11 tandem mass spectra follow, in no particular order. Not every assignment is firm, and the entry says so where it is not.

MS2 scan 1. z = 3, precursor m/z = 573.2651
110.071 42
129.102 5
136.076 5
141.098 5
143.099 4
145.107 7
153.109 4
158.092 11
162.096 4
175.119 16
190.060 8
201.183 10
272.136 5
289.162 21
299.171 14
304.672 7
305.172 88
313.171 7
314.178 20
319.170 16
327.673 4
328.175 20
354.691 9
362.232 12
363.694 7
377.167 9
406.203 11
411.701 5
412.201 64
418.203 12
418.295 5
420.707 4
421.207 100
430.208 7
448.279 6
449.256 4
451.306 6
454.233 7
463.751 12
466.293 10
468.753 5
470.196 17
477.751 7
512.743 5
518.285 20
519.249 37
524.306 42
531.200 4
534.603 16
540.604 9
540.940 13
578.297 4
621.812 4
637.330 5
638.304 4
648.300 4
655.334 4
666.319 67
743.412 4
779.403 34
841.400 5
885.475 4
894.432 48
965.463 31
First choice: [iTRAQ8plex]-GSS[Phospho]HADIFTEGGR (strong, 85%); [iTRAQ8plex]-GS[Phospho]SHADIFTEGGR (very weak, 15%)
The peaks do not settle the modification site.
Formula: C62[13C]7H109N21[15N]O27P
Precursor mass error: -2.4 ppm
Share of listed intensity explained: 55%
What each peak is for the first candidate: 421.21 (b6-H3PO4++), 666.32 (y6), 894.43 (y8), 110.07 (imm. H), 519.25 (y5), 779.40 (y7), 965.46 (y9), 289.16 (y3), 518.29 (b3-H3PO4), 328.18 (b4-H3PO4++), 470.20 (b6++), 175.12 (y1), 540.94 (prec-H3PO4+++ M+1), 418.20 (y4), 362.23 (b1), 158.09 (y1-NH3), 377.17 (b4++), 540.60 (prec-H3PO4+++), 477.75 (b7-H3PO4++), 363.69 (b5-H3PO4++), 272.14 (y3-NH3), 841.40 (b6-H3PO4), 655.33 (b4-H3PO4), 648.30 (y6-H2O)

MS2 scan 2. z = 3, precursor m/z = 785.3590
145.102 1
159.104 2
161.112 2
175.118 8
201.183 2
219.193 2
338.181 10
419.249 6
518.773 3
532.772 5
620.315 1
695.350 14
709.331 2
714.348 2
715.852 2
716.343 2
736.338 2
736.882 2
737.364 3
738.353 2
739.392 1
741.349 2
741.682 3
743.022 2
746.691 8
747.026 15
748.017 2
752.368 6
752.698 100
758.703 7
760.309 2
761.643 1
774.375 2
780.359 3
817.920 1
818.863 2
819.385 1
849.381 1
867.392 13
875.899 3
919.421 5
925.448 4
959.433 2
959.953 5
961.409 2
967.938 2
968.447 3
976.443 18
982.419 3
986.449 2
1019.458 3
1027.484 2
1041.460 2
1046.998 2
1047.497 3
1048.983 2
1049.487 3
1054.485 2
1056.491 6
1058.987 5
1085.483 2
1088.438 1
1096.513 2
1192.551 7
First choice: [iTRAQ8plex]-NSNSSNRPLDSASTNS[Phospho]YR (moderate, 75%); [iTRAQ8plex]-NSNSSNRPLDSAS[Phospho]TNSYR (very weak, 15%); [iTRAQ8plex]-NSNSSNRPLDSAST[Phospho]NSYR (very weak, 10%)
The peaks do not settle the modification site.
What each peak is for the first candidate: 752.70 (prec-H3PO4+++), 695.35 (b10++), 867.39 (y8-H3PO4), 338.18 (y2), 175.12 (y1), 1192.55 (y11-H3PO4), 419.25 (b1), 959.95 (b16-H3PO4++), 532.77 (b7++), 919.42 (y17-H3PO4++), 925.45 (b15++), 1047.50 (b7-NH3), 982.42 (y9-H3PO4), 780.36 (y7-H3PO4), 875.90 (y16-H3PO4++), 774.38 (b12++), 709.33 (y6-H3PO4)

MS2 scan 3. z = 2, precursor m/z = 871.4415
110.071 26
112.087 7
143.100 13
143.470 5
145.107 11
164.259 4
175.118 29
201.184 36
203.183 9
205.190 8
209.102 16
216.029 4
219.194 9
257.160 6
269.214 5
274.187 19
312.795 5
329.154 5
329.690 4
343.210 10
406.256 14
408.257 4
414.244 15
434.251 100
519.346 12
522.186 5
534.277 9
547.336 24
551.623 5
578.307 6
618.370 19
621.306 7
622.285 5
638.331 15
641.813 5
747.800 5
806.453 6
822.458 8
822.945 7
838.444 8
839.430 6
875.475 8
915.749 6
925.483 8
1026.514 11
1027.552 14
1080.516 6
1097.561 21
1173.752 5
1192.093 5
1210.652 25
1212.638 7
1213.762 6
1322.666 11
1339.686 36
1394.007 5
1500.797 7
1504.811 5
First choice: [iTRAQ8plex]-ELATSSISHAS[Phospho]VR (very strong, 98%)
Formula: C63[13C]7H121N21[15N]O27P
Precursor mass error: -1.7 ppm
Share of listed intensity explained: 59%
What each peak is: 434.25 (b1), 175.12 (y1), 110.07 (imm. H), 1210.65 (y12-H3PO4), 547.34 (b2), 1097.56 (y11-H3PO4), 274.19 (y2), 618.37 (b3), 209.10 (int HA), 414.24 (y4-H3PO4), 638.33 (y6-H3PO4), 406.26 (a1), 519.35 (a2), 1026.51 (y10-H3PO4), 343.21 (y3-H3PO4), 925.48 (y9-H3PO4), 875.48 (b6-H2O), 822.46 (prec-H3PO4++), 838.44 (y8-H3PO4), 1212.64 (b9-H2O), 112.09 (imm. R-NH3), 806.45 (b5), 257.16 (y2-NH3)

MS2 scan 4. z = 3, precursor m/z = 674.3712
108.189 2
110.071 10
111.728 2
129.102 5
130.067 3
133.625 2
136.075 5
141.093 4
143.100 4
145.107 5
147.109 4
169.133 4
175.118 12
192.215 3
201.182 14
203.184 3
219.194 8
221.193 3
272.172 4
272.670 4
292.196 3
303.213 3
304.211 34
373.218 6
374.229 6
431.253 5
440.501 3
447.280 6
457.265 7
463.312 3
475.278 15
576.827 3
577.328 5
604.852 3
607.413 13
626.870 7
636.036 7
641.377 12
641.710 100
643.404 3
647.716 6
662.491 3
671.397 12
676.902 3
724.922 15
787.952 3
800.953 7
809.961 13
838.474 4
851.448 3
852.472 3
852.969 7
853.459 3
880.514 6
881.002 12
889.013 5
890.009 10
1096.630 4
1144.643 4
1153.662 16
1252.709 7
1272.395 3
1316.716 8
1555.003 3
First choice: [iTRAQ8plex]-ST[Phospho]PVVGGGLFDK[iTRAQ8plex]R (weak, 55%); [iTRAQ8plex]-S[Phospho]TPVVGGGLFDK[iTRAQ8plex]R (weak, 45%)
The peaks do not settle the modification site.
What each peak is for the first candidate: 641.71 (prec-H3PO4+++), 304.21 (y2++), 1153.66 (y8), 724.92 (y11++), 475.28 (b2-H3PO4), 607.41 (y2), 175.12 (y1), 671.40 (b4-H3PO4), 1316.72 (b11-H3PO4), 626.87 (y9++), 1252.71 (y9), 577.33 (y8++), 1096.63 (y7), 852.47 (y4-NH3)

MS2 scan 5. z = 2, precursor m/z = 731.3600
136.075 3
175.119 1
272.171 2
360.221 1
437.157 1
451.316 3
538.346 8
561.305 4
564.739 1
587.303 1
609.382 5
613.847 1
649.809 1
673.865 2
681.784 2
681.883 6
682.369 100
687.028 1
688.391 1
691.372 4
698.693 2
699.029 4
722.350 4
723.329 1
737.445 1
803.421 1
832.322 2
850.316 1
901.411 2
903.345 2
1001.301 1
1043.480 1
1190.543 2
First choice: [iTRAQ8plex]-RASS[Phospho]DAAFPR (weak, 55%); [iTRAQ8plex]-RAS[Phospho]SDAAFPR (weak, 45%)
The peaks do not settle the modification site.
What each peak is for the first candidate: 682.37 (prec-H3PO4++), 561.31 (y5), 722.35 (prec-H2O++), 272.17 (y2), 901.41 (b5), 1190.54 (b8), 688.39 (b4-H3PO4), 803.42 (b5-H3PO4), 175.12 (y1), 1043.48 (b7)

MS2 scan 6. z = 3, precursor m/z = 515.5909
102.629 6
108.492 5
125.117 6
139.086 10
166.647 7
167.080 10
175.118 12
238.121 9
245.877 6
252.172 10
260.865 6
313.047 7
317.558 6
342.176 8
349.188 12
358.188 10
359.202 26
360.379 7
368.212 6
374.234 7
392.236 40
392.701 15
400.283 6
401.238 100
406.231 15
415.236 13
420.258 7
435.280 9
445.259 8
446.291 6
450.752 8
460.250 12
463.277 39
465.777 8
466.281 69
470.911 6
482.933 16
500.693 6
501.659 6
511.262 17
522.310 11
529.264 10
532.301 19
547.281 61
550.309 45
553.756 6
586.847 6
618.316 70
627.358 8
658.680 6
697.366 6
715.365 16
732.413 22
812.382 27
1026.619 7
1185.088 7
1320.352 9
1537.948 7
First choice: [iTRAQ8plex]-SASIS[Phospho]PASTPSR (very strong, 99%)
Formula: C54[13C]7H106N18[15N]O25P
Precursor mass error: -2.7 ppm
Share of listed intensity explained: 53%
What each peak is: 618.32 (y6), 547.28 (y5), 550.31 (b3), 392.24 (b1), 463.28 (b2), 812.38 (b5-H2O), 359.20 (y3), 732.41 (b5-H3PO4), 532.30 (b3-H2O), 482.93 (prec-H3PO4+++), 715.37 (y7), 392.70 (y8-H3PO4++), 460.25 (y4), 349.19 (y7-H2O++), 175.12 (y1), 522.31 (a3), 529.26 (y5-H2O), 358.19 (y7++), 435.28 (a2), 342.18 (y3-NH3), 697.37 (y7-H2O)

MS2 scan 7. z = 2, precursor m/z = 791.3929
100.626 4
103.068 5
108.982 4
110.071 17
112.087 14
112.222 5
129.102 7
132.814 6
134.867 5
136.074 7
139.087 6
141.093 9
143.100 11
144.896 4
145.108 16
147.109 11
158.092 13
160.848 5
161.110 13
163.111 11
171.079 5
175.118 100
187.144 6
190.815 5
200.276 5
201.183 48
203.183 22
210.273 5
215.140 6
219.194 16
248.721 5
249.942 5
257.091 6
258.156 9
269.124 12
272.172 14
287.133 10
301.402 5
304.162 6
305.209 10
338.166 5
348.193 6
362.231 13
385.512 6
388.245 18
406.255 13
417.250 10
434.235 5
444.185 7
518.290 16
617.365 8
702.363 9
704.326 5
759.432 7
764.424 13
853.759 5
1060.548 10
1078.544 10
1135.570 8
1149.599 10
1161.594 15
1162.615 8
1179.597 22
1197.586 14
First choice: [iTRAQ8plex]-TSS[Phospho]GTFVTLER (moderate, 65%); [iTRAQ8plex]-TSSGT[Phospho]FVTLER (very weak, 25%); [iTRAQ8plex]-TS[Phospho]SGTFVTLER (very weak, 5%)
The peaks do not settle the modification site.
What each peak is for the first candidate: 175.12 (y1), 518.29 (y4), 112.09 (imm. R-NH3), 406.26 (b1), 158.09 (y1-NH3), 764.42 (y6), 287.13 (y2-NH3), 1078.54 (y10-H3PO4), 305.21 (cleaved tag), 417.25 (y3), 617.37 (y5), 304.16 (y2)

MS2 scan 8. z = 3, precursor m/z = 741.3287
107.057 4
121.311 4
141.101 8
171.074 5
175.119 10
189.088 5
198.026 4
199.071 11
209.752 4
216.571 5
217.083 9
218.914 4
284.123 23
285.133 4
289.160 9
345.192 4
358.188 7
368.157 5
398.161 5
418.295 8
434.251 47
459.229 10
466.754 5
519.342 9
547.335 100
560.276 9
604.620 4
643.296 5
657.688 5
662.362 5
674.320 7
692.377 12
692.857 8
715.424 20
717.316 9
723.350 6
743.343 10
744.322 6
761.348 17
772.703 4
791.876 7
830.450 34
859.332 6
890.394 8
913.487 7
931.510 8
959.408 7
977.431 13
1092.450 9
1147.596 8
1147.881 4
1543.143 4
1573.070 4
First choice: [iTRAQ8plex]-ELPADTTDSESNTTS[Phospho]NR (strong, 85%); [iTRAQ8plex]-ELPADTTDSESNTT[Phospho]SNR (very weak, 10%)
The peaks do not settle the modification site.
Formula: C78[13C]7H141N25[15N]O41P
Precursor mass error: -2.1 ppm
Share of listed intensity explained: 63%
What each peak is for the first candidate: 547.34 (b2), 434.25 (b1), 830.45 (b5), 284.12 (int PAD), 715.42 (b4), 761.35 (y7-H3PO4), 977.43 (y9-H3PO4), 459.23 (y4-H3PO4), 175.12 (y1), 1092.45 (y10-H3PO4), 560.28 (y5-H3PO4), 519.34 (a2), 289.16 (y2), 890.39 (y8-H3PO4), 931.51 (b6), 674.32 (y6-H3PO4), 913.49 (b6-H2O), 358.19 (y3-H3PO4), 859.33 (y7)

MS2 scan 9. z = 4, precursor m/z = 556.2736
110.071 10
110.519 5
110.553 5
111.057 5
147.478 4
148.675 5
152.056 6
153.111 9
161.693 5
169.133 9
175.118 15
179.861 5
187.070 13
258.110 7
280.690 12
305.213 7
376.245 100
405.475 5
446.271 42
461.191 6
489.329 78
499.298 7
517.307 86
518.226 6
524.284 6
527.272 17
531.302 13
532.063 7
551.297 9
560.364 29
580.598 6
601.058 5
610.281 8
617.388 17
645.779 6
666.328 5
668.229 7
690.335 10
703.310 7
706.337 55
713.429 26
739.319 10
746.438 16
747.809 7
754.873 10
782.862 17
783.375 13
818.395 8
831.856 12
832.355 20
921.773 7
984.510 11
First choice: [iTRAQ8plex]-ALAGEADAHSDS[Phospho]PVAGTIR (strong, 85%); [iTRAQ8plex]-ALAGEADAHS[Phospho]DSPVAGTIR (very weak, 15%)
The peaks do not settle the modification site.
Formula: C83[13C]7H149N27[15N]O35P
Precursor mass error: -1.3 ppm
Share of listed intensity explained: 73%
What each peak is for the first candidate: 376.25 (b1), 517.31 (y5), 489.33 (b2), 706.34 (b12-H3PO4++), 446.27 (y4), 560.36 (b3), 713.43 (y7), 832.36 (y16++ M+1), 617.39 (b4), 782.86 (y16-H3PO4++), 746.44 (b5), 175.12 (y1), 187.07 (int GE), 831.86 (y16++), 984.51 (y10-H3PO4), 754.87 (b13-H3PO4++), 110.07 (imm. H), 818.40 (y17-H3PO4++), 610.28 (y11++), 703.31 (y13++), 499.30 (y5-H2O), 305.21 (cleaved tag)

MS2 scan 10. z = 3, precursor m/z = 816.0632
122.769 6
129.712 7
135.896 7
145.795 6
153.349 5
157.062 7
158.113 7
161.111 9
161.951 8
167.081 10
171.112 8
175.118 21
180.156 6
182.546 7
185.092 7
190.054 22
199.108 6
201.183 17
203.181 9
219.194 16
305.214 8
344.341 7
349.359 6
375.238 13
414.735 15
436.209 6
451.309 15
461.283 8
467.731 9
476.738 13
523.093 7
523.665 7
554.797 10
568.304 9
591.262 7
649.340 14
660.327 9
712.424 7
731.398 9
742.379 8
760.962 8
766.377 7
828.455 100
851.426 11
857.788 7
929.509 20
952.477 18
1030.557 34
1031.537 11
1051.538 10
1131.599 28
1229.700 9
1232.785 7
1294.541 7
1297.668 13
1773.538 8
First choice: [Acetyl]-M[Oxidation]K[iTRAQ8plex]DNTVS[Phospho]PTTTPNLESLR (very strong, 98%)
Formula: C92[13C]7H169N27[15N]O39PS
Precursor mass error: -3.6 ppm
Share of listed intensity explained: 55%
What each peak is: 828.46 (y7), 1030.56 (y9), 1131.60 (y10), 190.05 (b1), 175.12 (y1), 929.51 (y8), 952.48 (b5), 414.74 (y7++), 649.34 (y12-H3PO4++), 1297.67 (y12-H3PO4), 476.74 (b5++), 375.24 (y3), 851.43 (b4), 1051.54 (b6), 467.73 (b5-H2O++), 731.40 (y6), 305.21 (cleaved tag), 171.11 (int PT-CO), 199.11 (int PT)

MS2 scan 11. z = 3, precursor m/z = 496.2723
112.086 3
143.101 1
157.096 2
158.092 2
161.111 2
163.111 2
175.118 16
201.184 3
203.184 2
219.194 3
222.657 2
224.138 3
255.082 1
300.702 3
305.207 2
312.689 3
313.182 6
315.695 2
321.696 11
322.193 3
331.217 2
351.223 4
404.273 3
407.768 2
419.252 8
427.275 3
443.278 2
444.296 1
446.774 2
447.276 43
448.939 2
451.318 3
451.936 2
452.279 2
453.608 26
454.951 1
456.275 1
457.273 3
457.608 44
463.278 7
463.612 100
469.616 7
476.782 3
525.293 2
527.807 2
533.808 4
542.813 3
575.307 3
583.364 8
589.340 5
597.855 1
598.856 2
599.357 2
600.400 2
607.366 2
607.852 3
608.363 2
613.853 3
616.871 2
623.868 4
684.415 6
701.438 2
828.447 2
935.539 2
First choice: [iTRAQ8plex]-NS[Phospho]SLTGVLRR (weak, 60%); [iTRAQ8plex]-NSS[Phospho]LTGVLRR (weak, 40%)
The peaks do not settle the modification site.
What each peak is for the first candidate: 463.61 (prec-H3PO4+++), 175.12 (y1), 419.25 (b1), 583.36 (y5-NH3), 684.42 (y6-NH3), 351.22 (y6++), 575.31 (b3-H3PO4), 607.85 (b9-H3PO4++), 300.70 (y5++), 112.09 (imm. R-NH3), 427.28 (y3-NH3), 600.40 (y5), 407.77 (y7++), 701.44 (y6), 222.66 (y3++), 157.10 (int GV), 331.22 (y2), 158.09 (y1-NH3), 444.30 (y3)

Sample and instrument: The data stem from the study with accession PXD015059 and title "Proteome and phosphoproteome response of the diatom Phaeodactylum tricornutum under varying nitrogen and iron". The sample is from Phaeodactylum tricornutum. Proteins were subjected to digestion with trypsin. Spectra were acquired on LTQ Orbitrap Velos.